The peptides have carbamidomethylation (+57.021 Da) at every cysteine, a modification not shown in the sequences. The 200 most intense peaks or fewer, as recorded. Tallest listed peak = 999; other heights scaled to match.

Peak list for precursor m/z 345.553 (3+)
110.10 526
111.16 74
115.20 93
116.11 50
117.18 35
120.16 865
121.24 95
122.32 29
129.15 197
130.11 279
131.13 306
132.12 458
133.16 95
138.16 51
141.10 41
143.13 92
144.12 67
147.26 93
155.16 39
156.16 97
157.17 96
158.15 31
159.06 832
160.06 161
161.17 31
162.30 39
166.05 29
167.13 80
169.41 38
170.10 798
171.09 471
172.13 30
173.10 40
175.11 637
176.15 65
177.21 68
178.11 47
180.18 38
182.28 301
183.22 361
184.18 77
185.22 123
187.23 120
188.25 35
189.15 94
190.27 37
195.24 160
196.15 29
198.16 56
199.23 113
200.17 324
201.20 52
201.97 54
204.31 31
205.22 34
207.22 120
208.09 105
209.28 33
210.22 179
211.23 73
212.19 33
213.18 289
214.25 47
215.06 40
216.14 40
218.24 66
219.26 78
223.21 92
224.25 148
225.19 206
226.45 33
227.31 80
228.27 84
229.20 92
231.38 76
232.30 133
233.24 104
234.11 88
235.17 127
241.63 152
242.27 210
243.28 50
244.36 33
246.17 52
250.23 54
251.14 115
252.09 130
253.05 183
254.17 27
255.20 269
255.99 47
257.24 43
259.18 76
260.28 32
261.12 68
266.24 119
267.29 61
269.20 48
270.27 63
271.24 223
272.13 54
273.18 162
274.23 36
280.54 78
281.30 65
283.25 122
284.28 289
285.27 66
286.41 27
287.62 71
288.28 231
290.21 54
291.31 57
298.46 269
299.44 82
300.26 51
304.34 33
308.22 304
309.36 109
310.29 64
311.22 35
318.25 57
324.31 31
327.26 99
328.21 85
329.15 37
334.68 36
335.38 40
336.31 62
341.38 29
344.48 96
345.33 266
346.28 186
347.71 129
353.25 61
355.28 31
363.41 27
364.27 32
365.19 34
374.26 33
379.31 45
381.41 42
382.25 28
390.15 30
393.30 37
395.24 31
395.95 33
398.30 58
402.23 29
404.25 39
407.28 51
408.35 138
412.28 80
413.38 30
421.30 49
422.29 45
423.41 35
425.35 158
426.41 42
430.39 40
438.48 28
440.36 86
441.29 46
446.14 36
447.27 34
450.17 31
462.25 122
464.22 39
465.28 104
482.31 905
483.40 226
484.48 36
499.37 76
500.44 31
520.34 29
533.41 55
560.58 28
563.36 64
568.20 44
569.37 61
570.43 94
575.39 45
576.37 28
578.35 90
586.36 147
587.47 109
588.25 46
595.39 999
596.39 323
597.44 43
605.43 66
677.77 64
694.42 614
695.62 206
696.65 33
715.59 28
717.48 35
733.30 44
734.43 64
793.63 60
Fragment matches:
175.11  y1
288.28  y2
425.35  y3
482.31  y4
241.63  y4 2+
595.39  y5
298.46  y5 2+
694.42  y6
347.71  y6 2+
308.22  y8 3+
440.36  b4
271.24  y2-NH3
225.19  b2-NH3
110.10  imm(H)
426.41  y3 iso1
483.40  y4 iso1
596.39  y5 iso1
695.62  y6 iso1
Call: LQVVLGHLR, probability 0.99
PTMs: none; Theoretical neutral mass: 1033.6396 Da; Backbone bonds with an ion: 7 of 8; Protein's organism: Homo sapiens; Order not shown by the fragments: Q2-V3

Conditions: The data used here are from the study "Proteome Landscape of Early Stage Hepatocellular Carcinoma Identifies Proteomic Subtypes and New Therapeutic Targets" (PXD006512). organism=Homo sapiens. Proteins were subjected to digestion with trypsin. Instrument = Orbitrap Fusion; fragmentation = HCD. Low-resolution MS/MS; allow 0.5 m/z on fragment masses.